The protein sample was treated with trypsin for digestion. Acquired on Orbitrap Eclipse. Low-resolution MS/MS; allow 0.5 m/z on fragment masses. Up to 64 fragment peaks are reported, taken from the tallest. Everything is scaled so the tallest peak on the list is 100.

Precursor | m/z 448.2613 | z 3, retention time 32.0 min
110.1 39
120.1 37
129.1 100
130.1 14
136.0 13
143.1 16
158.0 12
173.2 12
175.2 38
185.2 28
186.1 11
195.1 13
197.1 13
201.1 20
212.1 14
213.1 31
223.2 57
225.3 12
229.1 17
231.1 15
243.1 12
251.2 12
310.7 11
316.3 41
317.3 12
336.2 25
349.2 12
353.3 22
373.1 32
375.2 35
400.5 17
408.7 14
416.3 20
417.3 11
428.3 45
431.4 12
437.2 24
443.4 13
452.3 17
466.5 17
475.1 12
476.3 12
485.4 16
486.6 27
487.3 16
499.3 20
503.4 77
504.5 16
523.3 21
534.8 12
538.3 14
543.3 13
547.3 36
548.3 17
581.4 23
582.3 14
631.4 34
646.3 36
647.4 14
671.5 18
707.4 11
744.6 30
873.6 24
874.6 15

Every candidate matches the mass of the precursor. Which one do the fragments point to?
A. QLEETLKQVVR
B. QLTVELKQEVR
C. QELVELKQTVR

Choose C, QELVELKQTVR. Matched b and y ions: 5 for A, 1 for B and 11 for C.

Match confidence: 99%
Peak labels: y1 (175.2), y5 2+ (316.3), y6 2+ (373.1), y3 (375.2), y7 2+ (437.2), b4-H2O (452.3), y4 (503.4), y4 13C (504.5), y9 2+ (543.3), y5 (631.4), y6 (744.6), y7 (873.6), y7 13C (874.6)